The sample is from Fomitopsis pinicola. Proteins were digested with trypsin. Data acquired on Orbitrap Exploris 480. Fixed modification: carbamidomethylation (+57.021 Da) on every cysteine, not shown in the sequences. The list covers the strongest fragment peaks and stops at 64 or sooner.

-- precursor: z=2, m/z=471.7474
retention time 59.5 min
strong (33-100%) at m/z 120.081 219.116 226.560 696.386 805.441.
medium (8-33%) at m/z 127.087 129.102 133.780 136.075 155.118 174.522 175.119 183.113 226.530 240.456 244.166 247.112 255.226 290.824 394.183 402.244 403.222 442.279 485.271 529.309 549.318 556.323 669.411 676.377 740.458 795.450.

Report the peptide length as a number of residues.
A total of 7 residues.

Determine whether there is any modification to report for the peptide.
Yes. Modification entry: oxidation on M1.

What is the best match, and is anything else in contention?
M(ox)VFFNLR [0.99]

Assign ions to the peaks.
120.08 -> immonium F, 175.12 -> y1, 183.11 -> b2-CH4SO, 219.12 -> a2, 247.11 -> b2, 394.18 -> b3, 402.24 -> y3, 549.32 -> y4, 696.39 -> y5, 795.45 -> y6
Likely also present: RGGTLALAFSPIGR, 3+, precursor 472.61. Ions: 442.28 -> y4, 529.31 -> y5, 556.32 -> b6, 669.41 -> b7, 676.38 -> y6